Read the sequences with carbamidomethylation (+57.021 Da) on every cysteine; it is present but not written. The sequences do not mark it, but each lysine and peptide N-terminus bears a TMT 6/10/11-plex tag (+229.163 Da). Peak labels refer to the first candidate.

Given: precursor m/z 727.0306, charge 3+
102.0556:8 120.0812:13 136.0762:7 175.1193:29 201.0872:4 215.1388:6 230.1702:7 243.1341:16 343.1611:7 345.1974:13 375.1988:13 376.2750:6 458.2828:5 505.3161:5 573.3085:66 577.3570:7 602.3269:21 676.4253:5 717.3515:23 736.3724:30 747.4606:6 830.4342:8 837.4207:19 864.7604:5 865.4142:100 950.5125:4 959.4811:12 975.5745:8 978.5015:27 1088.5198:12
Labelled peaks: 865.41 = b5, 573.31 = b3, 736.37 = b4, 175.12 = y1, 978.50 = b6, 717.35 = y6, 602.33 = y5, 837.42 = a5, 243.13 = EL internal, 345.20 = b1, 375.20 = y3, 959.48 = y8, 1088.52 = y9, 102.06 = E immonium, 830.43 = y7, 230.17 = cleaved tag, 136.08 = Y immonium, 343.16 = LDN internal, 215.14 = EL-CO internal, 458.28 = b2, 201.09 = AE internal
Leading candidate: DLDYELLEELDNIAER
Estimated probability: 99%
Error: -9.0 ppm | Share of listed intensity explained: 88% | Bonds covered: 13 of 15 | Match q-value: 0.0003 | Protein: Uncharacterized protein col6a3 isoform X1 (col6a3, A0AC58GGD6) | Protein positions: 12584-12599 | Order not shown by the fragments: N12-I13, A14-E15

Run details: Sampled organism(s): Danio rerio. Experimental condition: material: liver; time: 21 days exposure. Peptides were produced with trypsin as the protease. Note that the instrument was Q Exactive.